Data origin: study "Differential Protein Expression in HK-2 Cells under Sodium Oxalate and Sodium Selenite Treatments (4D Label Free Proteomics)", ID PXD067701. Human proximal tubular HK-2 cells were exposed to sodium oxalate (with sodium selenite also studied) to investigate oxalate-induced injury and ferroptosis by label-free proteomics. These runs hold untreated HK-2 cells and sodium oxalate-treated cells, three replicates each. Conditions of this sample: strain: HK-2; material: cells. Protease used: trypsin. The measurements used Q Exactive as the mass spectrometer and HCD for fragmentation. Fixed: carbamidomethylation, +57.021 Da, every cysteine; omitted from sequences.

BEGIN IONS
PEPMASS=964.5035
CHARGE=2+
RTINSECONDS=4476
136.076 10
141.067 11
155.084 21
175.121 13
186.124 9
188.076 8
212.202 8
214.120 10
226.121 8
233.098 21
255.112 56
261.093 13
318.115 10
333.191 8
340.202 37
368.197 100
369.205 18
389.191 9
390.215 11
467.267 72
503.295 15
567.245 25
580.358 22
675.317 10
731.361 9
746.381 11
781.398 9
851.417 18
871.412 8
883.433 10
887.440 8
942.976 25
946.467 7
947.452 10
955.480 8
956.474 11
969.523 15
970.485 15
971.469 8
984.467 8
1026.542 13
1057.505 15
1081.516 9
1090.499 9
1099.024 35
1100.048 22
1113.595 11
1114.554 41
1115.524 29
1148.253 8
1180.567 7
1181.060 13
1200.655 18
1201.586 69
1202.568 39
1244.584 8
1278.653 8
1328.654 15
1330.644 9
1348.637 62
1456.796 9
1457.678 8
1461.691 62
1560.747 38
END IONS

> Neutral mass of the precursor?
1926.992 Da, where the mass equals 2 times (m/z − 1.00728).

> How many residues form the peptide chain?
Residue count: 17.

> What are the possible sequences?
[Carbamyl]-PNIVLFSGSSHQDLSQR
How sure: very likely, 90%

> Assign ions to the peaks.
175.121: y1 +R
390.215: y3 +SQ
503.295: y4 +L
746.381: y6 +QD
883.433: y7 +H
970.485: y8 +S
1057.505: y9 +S
1201.586: y11 +SG
1348.637: y12 +F
1461.691: y13 +L
731.361: y13(2+)
1560.747: y14 +V
141.067: b1 +[Carbamyl]-P
255.112: b2 +N
368.197: b3 +I
467.267: b4 +V
580.358: b5 +L
1330.644: y12-H2O
340.202: a3
955.480: p-H2O(2+)

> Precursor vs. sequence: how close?
theoretical_mz=964.4847; error=+19.5 ppm.